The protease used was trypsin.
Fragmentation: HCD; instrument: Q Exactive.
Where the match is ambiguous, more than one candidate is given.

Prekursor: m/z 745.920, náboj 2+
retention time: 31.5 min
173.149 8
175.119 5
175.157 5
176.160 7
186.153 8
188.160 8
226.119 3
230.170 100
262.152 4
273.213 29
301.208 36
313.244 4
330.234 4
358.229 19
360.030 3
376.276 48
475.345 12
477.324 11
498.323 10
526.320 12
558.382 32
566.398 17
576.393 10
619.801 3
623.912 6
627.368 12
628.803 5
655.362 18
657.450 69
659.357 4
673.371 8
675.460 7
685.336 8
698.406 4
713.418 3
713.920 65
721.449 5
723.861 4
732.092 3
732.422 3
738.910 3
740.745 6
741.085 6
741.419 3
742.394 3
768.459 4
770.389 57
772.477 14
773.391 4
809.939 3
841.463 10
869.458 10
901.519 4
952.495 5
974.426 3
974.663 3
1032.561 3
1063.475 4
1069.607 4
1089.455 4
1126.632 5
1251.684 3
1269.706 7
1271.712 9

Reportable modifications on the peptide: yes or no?
Yes, it has a TMT 6/10/11-plex tag on the N-terminus, deamidation on N6, oxidation on M8 and a TMT 6/10/11-plex tag on K10.

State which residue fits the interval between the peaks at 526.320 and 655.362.
The match is glutamate (E): gap 129.042, residue mass 129.043.

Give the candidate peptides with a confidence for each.
1. (+229.16)-AGPAEN(+0.98)VM(+15.99)VK(+229.16) (confidence 0.99)

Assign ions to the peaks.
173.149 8 [unassigned]
175.119 5 [unassigned]
175.157 5 [unassigned]
176.160 7 [unassigned]
186.153 8 [unassigned]
188.160 8 [unassigned]
226.119 3 [int. GPA]
230.170 100 [cleaved tag]
262.152 4 [unassigned]
273.213 29 [a1+]
301.208 36 [b1+]
313.244 4 [unassigned]
330.234 4 [a2+]
358.229 19 [b2+]
360.030 3 [unassigned]
376.276 48 [y1+]
475.345 12 [y2+]
477.324 11 [unassigned]
498.323 10 [a4+]
526.320 12 [b4+]
558.382 32 [y3-CH4SO+]
566.398 17 [unassigned]
576.393 10 [unassigned]
619.801 3 [unassigned]
623.912 6 [unassigned]
627.368 12 [a5+]
628.803 5 [unassigned]
655.362 18 [b5+]
657.450 69 [y4-CH4SO+]
659.357 4 [unassigned]
673.371 8 [unassigned]
675.460 7 [unassigned]
685.336 8 [unassigned]
698.406 4 [unassigned]
713.418 3 [unassigned]
713.920 65 [precursor-CH4SO++]
721.449 5 [y4+]
723.861 4 [unassigned]
732.092 3 [unassigned]
732.422 3 [unassigned]
738.910 3 [unassigned]
740.745 6 [unassigned]
741.085 6 [unassigned]
741.419 3 [unassigned]
742.394 3 [a6+]
768.459 4 [unassigned]
770.389 57 [b6+]
772.477 14 [y5-CH4SO+]
773.391 4 [unassigned]
809.939 3 [unassigned]
841.463 10 [a7+]
869.458 10 [b7+]
901.519 4 [y6-CH4SO+]
952.495 5 [b8-CH4SO+]
974.426 3 [unassigned]
974.663 3 [unassigned]
1032.561 3 [unassigned]
1063.475 4 [unassigned]
1069.607 4 [y8-CH4SO+]
1089.455 4 [unassigned]
1126.632 5 [y9-CH4SO+]
1251.684 3 [unassigned]
1269.706 7 [unassigned]
1271.712 9 [unassigned]

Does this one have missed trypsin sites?
None present.